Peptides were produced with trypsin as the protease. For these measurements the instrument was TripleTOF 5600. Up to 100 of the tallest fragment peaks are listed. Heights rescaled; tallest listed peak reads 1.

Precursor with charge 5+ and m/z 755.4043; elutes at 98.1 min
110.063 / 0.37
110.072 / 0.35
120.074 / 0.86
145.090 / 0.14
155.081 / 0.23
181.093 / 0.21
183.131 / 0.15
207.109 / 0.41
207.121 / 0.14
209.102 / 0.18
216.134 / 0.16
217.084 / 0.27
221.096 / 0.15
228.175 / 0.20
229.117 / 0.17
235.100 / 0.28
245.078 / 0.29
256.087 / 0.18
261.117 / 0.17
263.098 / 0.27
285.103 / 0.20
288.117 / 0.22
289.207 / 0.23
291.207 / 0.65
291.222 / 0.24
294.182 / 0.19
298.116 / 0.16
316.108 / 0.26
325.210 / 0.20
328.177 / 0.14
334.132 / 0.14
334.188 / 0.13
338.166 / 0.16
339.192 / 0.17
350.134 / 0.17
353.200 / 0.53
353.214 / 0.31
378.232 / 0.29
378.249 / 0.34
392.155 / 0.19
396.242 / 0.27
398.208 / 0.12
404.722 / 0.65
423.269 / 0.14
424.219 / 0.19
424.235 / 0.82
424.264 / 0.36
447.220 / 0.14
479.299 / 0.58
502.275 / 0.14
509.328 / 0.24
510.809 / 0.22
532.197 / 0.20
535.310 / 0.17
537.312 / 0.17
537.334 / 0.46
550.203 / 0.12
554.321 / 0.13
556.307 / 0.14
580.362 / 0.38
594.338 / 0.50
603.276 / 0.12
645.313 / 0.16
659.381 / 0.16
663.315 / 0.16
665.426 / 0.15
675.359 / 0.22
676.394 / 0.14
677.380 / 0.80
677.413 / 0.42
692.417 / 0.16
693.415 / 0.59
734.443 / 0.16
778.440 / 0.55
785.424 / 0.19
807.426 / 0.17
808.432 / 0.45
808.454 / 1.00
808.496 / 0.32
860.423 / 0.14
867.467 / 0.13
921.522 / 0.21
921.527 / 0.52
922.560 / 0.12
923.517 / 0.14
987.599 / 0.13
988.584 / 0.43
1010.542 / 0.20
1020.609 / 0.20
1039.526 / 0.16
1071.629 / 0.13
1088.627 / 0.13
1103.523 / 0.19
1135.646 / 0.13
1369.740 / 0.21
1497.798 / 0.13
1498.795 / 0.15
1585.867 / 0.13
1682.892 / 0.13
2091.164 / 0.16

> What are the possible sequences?
[iTRAQ4plex]-AHAIGVDLVSFDEALATADFISLHM[Oxidation]PLTPTTSK[iTRAQ4plex]
Match probability: 0.99

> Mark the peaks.
- H immonium, 110.072
- a2, 325.210
- internal SFD, 350.134
- b2, 353.200
- y2, 378.249
- a3, 396.242
- b7^2, 404.722
- b3, 424.235
- y3, 479.299
- b9^2, 510.809
- b4, 537.334
- b10^2, 554.321
- b5, 594.338
- y5-H2O, 659.381
- a6, 665.426
- b6, 693.415
- y6, 778.440
- b7, 808.454
- b8, 921.527
- y8, 988.584
- y17^2, 1010.542
- b9, 1020.609
- y9-CH4SO, 1071.629
- b12, 1369.740
- b13, 1498.795
- y13, 1585.867
- b15, 1682.892

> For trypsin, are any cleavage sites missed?
Missed cleavages: none.

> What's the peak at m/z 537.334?
The identity of the m/z 537.334 peak is b4: the first 4 residues (AHAI), charge 1+.

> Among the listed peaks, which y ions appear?
y2, y3, y6, y8, y13 and y17.